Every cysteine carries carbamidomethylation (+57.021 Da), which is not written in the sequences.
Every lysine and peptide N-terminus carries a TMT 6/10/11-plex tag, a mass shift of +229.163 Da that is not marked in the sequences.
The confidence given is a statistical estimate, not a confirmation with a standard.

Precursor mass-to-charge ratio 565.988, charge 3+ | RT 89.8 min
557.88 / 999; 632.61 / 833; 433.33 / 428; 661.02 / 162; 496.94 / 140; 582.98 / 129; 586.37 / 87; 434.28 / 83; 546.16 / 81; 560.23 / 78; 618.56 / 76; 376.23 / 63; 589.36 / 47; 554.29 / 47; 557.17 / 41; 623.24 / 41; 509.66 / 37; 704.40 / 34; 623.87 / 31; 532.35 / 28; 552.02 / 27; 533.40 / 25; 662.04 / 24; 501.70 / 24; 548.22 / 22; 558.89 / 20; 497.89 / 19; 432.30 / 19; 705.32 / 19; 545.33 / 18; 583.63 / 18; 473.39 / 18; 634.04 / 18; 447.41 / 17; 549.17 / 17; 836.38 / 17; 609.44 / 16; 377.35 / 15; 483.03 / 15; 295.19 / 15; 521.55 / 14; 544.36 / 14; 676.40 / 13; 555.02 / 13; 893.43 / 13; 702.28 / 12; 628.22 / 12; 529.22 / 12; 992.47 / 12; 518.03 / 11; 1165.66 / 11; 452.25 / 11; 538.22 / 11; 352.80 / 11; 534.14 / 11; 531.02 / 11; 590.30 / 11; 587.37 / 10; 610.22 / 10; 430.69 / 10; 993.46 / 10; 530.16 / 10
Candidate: VLM(ox)LNSNM(ox)VGK
Probability correct: 99%
Modifications: oxidation on M3 and oxidation on M8; Formula: C67[13C]8H132N16[15N]2O21S2; Calculated mass: 1694.9465 Da; Explained intensity: 51%; Cleavages seen: 5 of 10; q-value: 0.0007; From protein: Gamma-aminobutyric acid receptor subunit gamma-1 (GABRG1, Q8N1C3); Protein's organism: Homo sapiens; Stretches of unproven order: V1-M3, L4-N7
Assignments:
557.88 / 999 ?; 632.61 / 833 b9²⁺; 433.33 / 428 y2; 661.02 / 162 b10²⁺; 496.94 / 140 ?; 582.98 / 129 b8²⁺; 586.37 / 87 ?; 434.28 / 83 y2 iso1; 546.16 / 81 y8-NH3²⁺; 560.23 / 78 prec-H2O³⁺; 618.56 / 76 ?; 376.23 / 63 y1; 589.36 / 47 b3; 554.29 / 47 y8²⁺; 557.17 / 41 ?; 623.24 / 41 b9-H2O²⁺; 509.66 / 37 b7²⁺; 704.40 / 34 ?; 623.87 / 31 ?; 532.35 / 28 y3; 552.02 / 27 ?; 533.40 / 25 ?; 662.04 / 24 ?; 501.70 / 24 ?; 548.22 / 22 ?; 558.89 / 20 ?; 497.89 / 19 ?; 432.30 / 19 ?; 705.32 / 19 ?; 545.33 / 18 ?; 583.63 / 18 ?; 473.39 / 18 ?; 634.04 / 18 ?; 447.41 / 17 ?; 549.17 / 17 ?; 836.38 / 17 ?; 609.44 / 16 ?; 377.35 / 15 y1 iso1; 483.03 / 15 ?; 295.19 / 15 ?; 521.55 / 14 ?; 544.36 / 14 ?; 676.40 / 13 ?; 555.02 / 13 ?; 893.43 / 13 ?; 702.28 / 12 ?; 628.22 / 12 ?; 529.22 / 12 ?; 992.47 / 12 ?; 518.03 / 11 ?; 1165.66 / 11 ?; 452.25 / 11 ?; 538.22 / 11 ?; 352.80 / 11 ?; 534.14 / 11 ?; 531.02 / 11 ?; 590.30 / 11 b3 iso1; 587.37 / 10 ?; 610.22 / 10 ?; 430.69 / 10 ?; 993.46 / 10 ?; 530.16 / 10 ?

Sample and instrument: Source species: Homo sapiens. Experimental condition: fraction: 18. Enzymatic digestion was performed using trypsin. Instrument: Orbitrap Fusion Lumos (fragmentation by CID). Fragments were measured at unit resolution, so match them within 0.5 m/z.